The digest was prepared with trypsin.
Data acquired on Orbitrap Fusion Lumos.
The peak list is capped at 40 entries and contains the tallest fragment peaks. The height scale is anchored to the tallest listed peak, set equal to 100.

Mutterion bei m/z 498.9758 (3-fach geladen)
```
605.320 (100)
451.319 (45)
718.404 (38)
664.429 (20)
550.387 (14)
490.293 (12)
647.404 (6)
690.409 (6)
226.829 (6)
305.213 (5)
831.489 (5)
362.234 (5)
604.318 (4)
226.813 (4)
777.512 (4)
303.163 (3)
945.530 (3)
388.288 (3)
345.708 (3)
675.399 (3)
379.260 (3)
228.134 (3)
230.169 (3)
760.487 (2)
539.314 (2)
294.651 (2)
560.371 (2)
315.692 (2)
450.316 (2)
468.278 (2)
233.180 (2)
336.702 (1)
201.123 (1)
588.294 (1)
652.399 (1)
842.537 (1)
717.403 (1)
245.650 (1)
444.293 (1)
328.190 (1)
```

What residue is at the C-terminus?
Lysine (K).

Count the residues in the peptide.
8 amino acid residues.

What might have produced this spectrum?
- [TMTpro]-GQDIINVK[TMTpro] (99%)

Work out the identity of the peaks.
{"228.134": "internal IN", "305.213": "whole tag", "362.234": "b1", "451.319": "y1", "490.293": "b2", "550.387": "y2", "588.294": "b3-NH3", "605.320": "b3", "647.404": "y3-NH3", "664.429": "y3", "690.409": "a4", "718.404": "b4", "760.487": "y4-NH3", "777.512": "y4", "831.489": "b5", "945.530": "b6"}

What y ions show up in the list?
y1, y2, y3 and y4.

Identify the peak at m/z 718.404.
The signal at m/z 718.404 is annotated b4: the first 4 residues (GQDI), charge 1+.